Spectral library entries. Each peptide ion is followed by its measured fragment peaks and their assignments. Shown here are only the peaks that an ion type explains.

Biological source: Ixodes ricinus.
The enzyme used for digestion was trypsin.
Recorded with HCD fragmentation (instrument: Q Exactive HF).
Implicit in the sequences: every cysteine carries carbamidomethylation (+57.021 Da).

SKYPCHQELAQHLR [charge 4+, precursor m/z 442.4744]
[108.573, 189] <b2^2+>
[110.072, 622] <imm H>
[136.076, 999] <imm Y>
[175.119, 549] <y1>
[216.135, 369] <b2>
[288.203, 301] <y2>
[298.096, 204] <CH internal>
[425.261, 540] <y3>
[426.157, 255] <CHQ internal>
[536.304, 267] <y4-17>
[553.322, 424] <y4>
[566.306, 227] <y9^2+>
[624.357, 652] <y5>
[646.323, 249] <y10^2+>
[866.482, 371] <y7>
[994.539, 288] <y8>
Chance of being right: 99%

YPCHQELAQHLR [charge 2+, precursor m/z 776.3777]
[175.121, 605] <y1>
[637.815, 592] <y10-17^2+>
[694.839, 902] <y11^2+>
[866.482, 999] <y7>
[994.537, 881] <y8>
[1131.598, 542] <y9>
[1291.646, 494] <y10>
Chance of being right: 99%

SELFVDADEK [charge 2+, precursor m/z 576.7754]
[120.081, 451] <imm F>
[129.102, 124] <y1-18>
[147.113, 113] <y1>
[189.087, 627] <a2>
[217.082, 999] <b2>
[233.165, 176] <LF-28 internal>
[258.146, 200] <y2-18>
[261.161, 169] <LF internal>
[276.156, 175] <y2>
[330.165, 279] <b3>
[391.186, 99] <y3>
[401.165, 100] <VDAD internal>
[462.217, 134] <y4>
[676.318, 500] <y6>
[823.382, 676] <y7>
[936.465, 438] <y8>
Chance of being right: 99%

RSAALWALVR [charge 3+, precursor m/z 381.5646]
[112.087, 24] <imm R-17>
[157.109, 38] <y1-18>
[157.133, 71] <AL-28 internal>
[158.093, 71] <b3^2+>
[159.092, 999] <imm W>
[175.119, 314] <y1>
[185.128, 73] <AL internal>
[227.114, 27] <b2-17>
[257.161, 150] <y2-17>
[258.124, 34] <WA internal>
[274.187, 199] <y2>
[287.181, 32] <a3>
[314.185, 140] <y5-17^2+>
[315.177, 92] <b3>
[358.220, 271] <a4>
[370.244, 32] <y3-17>
[371.209, 30] <ALW internal>
[386.215, 679] <b4>
[387.270, 390] <y3>
[441.282, 27] <y4-17>
[458.309, 819] <y4>
[471.304, 588] <a5>
[499.299, 671] <b5>
[644.388, 321] <y5>
[685.380, 106] <b6>
[728.416, 41] <a7>
[756.412, 39] <b7>
Chance of being right: 99%